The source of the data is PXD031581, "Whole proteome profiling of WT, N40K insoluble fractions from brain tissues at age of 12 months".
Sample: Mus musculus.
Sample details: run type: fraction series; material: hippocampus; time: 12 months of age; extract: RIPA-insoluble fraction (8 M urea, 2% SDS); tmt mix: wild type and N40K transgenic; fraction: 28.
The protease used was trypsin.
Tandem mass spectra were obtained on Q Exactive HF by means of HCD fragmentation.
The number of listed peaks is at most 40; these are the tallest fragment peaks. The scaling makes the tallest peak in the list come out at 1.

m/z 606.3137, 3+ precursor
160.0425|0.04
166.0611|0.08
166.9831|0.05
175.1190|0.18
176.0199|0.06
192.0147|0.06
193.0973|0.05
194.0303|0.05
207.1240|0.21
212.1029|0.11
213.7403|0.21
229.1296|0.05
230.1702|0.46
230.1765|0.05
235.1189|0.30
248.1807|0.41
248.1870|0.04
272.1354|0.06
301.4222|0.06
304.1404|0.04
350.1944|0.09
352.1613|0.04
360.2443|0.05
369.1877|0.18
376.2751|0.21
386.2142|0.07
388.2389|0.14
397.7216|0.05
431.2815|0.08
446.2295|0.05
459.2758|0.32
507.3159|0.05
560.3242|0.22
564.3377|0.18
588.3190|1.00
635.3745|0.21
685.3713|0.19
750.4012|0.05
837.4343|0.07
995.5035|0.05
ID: (+229.16)-GTAEPHSASDAGMK(+229.16)
Match confidence: almost certain, 99%
Precursor mass error: +0.1 ppm | Intensity explained: 66% | Bond coverage: 11 of 13 | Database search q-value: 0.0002 | Precursor neutral mass: 1815.919 Da | Order not fixed by the main ion series: G1-T2, S7-A8
Peaks accounted for: int PH-CO 207.1240, cleaved tag 230.1702, int PH 235.1189, a2 360.2443, y1 376.2751, b2 388.2389, a3 431.2815, b7-H2O(2+) 446.2295, b3 459.2758, y2 507.3159, a4 560.3242, y3 564.3377, b4 588.3190, y4 635.3745, b5 685.3713, y5 750.4012, y6 837.4343, y8 995.5035